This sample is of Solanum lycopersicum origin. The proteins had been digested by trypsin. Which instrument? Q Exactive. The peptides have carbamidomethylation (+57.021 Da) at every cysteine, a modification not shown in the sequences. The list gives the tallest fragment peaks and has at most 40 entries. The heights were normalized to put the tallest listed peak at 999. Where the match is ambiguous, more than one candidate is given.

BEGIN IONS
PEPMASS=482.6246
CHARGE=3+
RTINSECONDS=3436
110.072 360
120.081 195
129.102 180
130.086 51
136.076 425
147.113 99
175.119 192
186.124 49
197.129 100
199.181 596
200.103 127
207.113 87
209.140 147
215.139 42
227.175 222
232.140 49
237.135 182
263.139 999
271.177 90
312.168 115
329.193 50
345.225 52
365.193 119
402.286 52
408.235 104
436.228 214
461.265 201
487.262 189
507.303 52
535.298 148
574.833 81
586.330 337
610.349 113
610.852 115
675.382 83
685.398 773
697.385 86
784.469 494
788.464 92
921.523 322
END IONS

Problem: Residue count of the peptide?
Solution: Its length is 15 residues.

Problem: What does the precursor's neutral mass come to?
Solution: The neutral mass is 1444.852 Da, from (m/z − 1.00728) × 3.

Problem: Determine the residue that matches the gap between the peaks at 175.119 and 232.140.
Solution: The distance between the peaks is 57.021, which fits the residue mass of glycine (G), 57.021.

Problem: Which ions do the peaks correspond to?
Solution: 175.119 is y1 +R, 232.140 is y2 +G, 329.193 is y3 +P, 487.262 is y5 +GT, 586.330 is y6 +V, 685.398 is y7 +V, 784.469 is y8 +V, 921.523 is y9 +H, 461.265 is y9++, 574.833 is y12++ +AGV, 610.349 is y13++ +A, 227.175 is b2 +IL, 312.168 is y3-NH3, 207.113 is y4-NH3++, 199.181 is a2, 200.103 is int AAG, 209.140 is int VH-CO, 237.135 is int VH, 365.193 is int AGVH, 110.072 is imm H, 610.852 is y13++ 13C

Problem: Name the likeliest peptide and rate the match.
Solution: ILAAGVHVVVGTPGR [confident]

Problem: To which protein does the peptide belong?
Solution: RNA helicase (LOC101244494, A0A3Q7GY20), residues 157 to 171.

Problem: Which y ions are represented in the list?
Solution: y1, y2, y3, y5, y6, y7, y8, y9, y12 and y13.

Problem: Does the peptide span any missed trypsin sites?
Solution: No missed cleavages.